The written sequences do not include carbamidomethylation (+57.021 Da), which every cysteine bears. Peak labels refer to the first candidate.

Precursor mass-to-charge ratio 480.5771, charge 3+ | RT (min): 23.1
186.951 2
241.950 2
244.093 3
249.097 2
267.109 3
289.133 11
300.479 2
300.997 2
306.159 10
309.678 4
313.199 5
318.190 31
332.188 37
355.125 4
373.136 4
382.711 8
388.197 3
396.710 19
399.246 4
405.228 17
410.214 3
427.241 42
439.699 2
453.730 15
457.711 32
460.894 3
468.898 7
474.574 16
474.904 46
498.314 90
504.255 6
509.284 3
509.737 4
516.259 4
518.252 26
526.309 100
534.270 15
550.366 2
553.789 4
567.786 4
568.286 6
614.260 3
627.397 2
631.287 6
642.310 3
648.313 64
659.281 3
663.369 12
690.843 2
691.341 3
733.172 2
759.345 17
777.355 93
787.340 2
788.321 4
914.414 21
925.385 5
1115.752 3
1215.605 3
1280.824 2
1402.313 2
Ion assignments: 306.159 -> y2+ +MR, 405.228 -> y3+ +V, 534.270 -> y4+ +E, 648.313 -> y5+ +N, 777.355 -> y6+ +E, 914.414 -> y7+ +H, 457.711 -> y7++, 642.310 -> y11++, 313.199 -> b3+ +RGV, 427.241 -> b4+ +N, 526.309 -> b5+ +V, 663.369 -> b6+ +H, 332.188 -> b6++, 396.710 -> b7++ +E, 453.730 -> b8++ +N, 518.252 -> b9++ +E, 567.786 -> b10++ +V, 289.133 -> y2-NH3+, 388.197 -> y3-NH3+, 516.259 -> y4-H2O+, 631.287 -> y5-NH3+, 759.345 -> y6-H2O+, 410.214 -> b4-NH3+, 509.284 -> b5-NH3+, 509.737 -> b9-NH3++, 399.246 -> a4+, 498.314 -> a5+, 474.574 -> p-H2O+++, 474.904 -> p-NH3+++, 244.093 -> internal EN, 249.097 -> internal HE-H2O, 267.109 -> internal HE, 355.125 -> internal ENE-H2O, 373.136 -> internal ENE
Leading candidate: RGVNVHENEVMR
Probability: 0.99
Modifications: none; Monoisotopic mass: 1438.7099 Da; Error: -0.3 ppm; Cleavages seen: 9 of 11; Protein match: Coronin (CTHT_0070970, G0SFI7); Position in protein: 326-337; Protein's organism: Chaetomium thermophilum; Observed mass: 1438.709 Da

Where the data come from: The sample derives from Thermochaetoides thermophila. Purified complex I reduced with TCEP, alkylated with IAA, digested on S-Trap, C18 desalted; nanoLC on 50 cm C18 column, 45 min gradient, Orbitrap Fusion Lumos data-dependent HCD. Sample conditions: material: purified mitochondrial complex I. Protein digestion was performed with trypsin. For these measurements the instrument was Orbitrap Fusion Lumos and fragmentation was done by HCD.